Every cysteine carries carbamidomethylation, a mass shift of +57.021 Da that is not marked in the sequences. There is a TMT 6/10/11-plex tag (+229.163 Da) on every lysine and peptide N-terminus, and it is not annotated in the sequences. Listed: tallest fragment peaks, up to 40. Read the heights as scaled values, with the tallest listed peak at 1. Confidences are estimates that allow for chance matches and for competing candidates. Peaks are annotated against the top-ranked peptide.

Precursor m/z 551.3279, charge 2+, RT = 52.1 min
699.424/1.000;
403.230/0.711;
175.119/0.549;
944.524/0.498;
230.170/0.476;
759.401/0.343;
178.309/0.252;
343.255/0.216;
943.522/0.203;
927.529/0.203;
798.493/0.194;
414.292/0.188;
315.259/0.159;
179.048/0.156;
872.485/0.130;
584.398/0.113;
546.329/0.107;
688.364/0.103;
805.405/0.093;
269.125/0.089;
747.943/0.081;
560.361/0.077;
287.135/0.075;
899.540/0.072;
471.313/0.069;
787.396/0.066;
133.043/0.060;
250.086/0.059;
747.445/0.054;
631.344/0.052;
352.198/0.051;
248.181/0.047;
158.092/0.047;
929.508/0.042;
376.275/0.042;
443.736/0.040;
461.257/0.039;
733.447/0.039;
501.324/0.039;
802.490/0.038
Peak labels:
175.119  y1
403.230  y3
631.344  y5
688.364  y6
759.401  y7
343.255  b1
414.292  b2
471.313  b3
584.398  b4
699.424  b5
798.493  b6
927.529  b7
158.092  y1-NH3
287.135  y2-NH3
315.259  a1
899.540  a7
230.170  intact tag
What it could be:
1) IAGLDVER (very high)
Modifications: only the fixed ones
Share of listed intensity explained: 66%
Bond coverage: 7 of 7
Measured neutral mass: 1100.641 Da
Order not shown by the fragments: none

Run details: The sample was sourced from Arabidopsis thaliana. The sample: strain: Col-4; material: seedlings; genotype: wild type; medium: half-strength Murashige and Skoog, 1% sucrose, agar; fraction: 5. Proteolysis: trypsin. The spectra come from Orbitrap Fusion Lumos, and fragmentation was by HCD.